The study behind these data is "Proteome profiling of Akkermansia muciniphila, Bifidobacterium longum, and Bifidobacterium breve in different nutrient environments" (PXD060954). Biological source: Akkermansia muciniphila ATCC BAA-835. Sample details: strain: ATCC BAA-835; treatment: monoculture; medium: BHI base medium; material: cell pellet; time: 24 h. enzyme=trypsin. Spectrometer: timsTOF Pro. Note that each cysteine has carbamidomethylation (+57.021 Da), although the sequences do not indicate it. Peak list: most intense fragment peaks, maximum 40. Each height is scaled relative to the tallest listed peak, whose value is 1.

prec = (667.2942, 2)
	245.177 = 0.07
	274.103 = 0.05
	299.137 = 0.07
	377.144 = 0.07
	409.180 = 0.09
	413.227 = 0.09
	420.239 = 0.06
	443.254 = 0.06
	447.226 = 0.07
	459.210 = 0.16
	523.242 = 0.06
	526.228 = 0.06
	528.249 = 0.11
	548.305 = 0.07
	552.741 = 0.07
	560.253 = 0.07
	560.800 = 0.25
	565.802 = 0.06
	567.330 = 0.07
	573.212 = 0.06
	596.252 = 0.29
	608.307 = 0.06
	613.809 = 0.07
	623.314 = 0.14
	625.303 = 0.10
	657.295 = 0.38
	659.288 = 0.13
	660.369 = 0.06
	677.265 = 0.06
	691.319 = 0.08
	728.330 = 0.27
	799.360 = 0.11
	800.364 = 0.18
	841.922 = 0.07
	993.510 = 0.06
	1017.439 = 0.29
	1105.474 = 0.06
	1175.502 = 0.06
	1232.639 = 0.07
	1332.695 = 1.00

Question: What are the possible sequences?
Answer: AASSSMAAEDHTR, probability 99%

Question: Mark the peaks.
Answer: 657.295: y5, 1017.439: y9, 596.252: y11++, 728.330: y6, 659.288: b8-H2O, 528.249: y4, 799.360: y7, 413.227: y3, 299.137: b4-H2O, 552.741: y10++